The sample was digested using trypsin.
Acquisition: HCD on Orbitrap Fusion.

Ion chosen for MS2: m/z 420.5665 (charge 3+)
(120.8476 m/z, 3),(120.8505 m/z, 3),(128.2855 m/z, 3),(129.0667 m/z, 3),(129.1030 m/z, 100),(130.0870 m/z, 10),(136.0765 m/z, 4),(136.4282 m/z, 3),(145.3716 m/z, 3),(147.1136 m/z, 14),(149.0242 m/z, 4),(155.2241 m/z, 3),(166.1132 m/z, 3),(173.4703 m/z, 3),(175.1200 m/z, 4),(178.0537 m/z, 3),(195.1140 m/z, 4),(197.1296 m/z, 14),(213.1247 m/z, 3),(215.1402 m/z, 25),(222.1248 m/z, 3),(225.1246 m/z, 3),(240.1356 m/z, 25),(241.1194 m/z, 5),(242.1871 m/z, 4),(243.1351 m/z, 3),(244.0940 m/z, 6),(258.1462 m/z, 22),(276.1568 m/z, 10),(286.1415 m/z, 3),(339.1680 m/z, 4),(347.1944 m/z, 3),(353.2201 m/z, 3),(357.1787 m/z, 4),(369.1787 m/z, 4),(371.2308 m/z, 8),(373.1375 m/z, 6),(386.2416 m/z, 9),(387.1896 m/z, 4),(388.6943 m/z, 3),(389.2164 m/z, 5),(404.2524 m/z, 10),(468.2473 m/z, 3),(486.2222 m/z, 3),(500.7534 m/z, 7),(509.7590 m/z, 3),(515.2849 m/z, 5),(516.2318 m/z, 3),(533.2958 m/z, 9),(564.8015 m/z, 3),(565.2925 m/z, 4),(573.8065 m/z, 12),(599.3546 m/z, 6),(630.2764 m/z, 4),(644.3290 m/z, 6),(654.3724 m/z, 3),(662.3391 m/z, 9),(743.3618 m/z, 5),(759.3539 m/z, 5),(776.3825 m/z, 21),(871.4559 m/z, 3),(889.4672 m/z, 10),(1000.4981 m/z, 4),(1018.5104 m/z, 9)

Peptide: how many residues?
Length: 10 residues.

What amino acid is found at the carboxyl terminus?
Lysine, K.

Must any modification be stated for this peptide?
No modification to report.

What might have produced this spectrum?
IKEINEEKEK
Match confidence: secure

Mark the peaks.
129.1030	y1-H2O
130.0870	y1-NH3
147.1136	y1
215.1402	int. EI-CO
225.1246	int. EI-H2O
242.1871	b2
243.1351	int. EI
244.0940	int. NE
258.1462	y2-H2O
276.1568	y2
339.1680	int. EIN-H2O
353.2201	b3-H2O
357.1787	int. EIN
369.1787	int. EEK-H2O
371.2308	b3
373.1375	int. NEE
386.2416	y3-H2O
387.1896	int. EEK
388.6943	y6++
404.2524	y3
486.2222	int. EINE
500.7534	y8-H2O++
509.7590	y8++
515.2849	y4-H2O
516.2318	int. EEKE
533.2958	y4
564.8015	y9-H2O++
565.2925	y9-NH3++
573.8065	y9++
644.3290	y5-H2O
662.3391	y5
759.3539	y6-NH3
776.3825	y6
871.4559	y7-H2O
889.4672	y7
1000.4981	y8-H2O
1018.5104	y8

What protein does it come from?
Multifunctional fusion protein (secF, A0A6G7GKN5, Kuenenia stuttgartiensis), residues 600 to 609 (not unique: other genes encoding it, 1).